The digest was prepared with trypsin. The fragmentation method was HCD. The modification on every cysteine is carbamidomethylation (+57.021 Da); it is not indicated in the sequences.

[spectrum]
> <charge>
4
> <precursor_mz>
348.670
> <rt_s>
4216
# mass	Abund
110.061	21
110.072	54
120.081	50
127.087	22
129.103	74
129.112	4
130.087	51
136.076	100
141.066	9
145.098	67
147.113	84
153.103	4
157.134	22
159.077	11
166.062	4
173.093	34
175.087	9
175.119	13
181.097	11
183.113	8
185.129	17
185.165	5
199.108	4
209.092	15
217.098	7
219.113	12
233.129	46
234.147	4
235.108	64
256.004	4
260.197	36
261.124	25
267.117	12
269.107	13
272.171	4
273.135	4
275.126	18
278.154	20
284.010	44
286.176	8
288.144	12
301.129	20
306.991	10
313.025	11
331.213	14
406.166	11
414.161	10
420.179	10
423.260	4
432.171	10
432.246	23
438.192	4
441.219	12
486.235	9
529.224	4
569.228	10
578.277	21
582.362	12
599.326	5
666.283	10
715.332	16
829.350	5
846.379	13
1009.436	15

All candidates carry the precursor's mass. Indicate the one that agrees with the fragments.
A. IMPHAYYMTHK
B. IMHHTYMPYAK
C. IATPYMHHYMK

IATPYMHHYMK, option C. Totals of matched b and y ions: 1 for A, 1 for B and 9 for C.

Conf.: very high
Annotated peaks: {"147.113": "y1", "278.154": "y2", "441.219": "y3", "578.277": "y4", "715.332": "y5", "846.379": "y6", "1009.436": "y7", "185.129": "b2", "286.176": "b3", "129.103": "y1-H2O", "130.087": "y1-NH3", "261.124": "y2-NH3", "829.350": "y6-NH3", "157.134": "a2", "406.166": "int(MHH)", "432.171": "int(YMH)", "438.192": "int(HHY)", "529.224": "int(PYMH)", "569.228": "int(YMHH)", "666.283": "int(PYMHH)", "110.072": "H immonium", "136.076": "Y immonium"}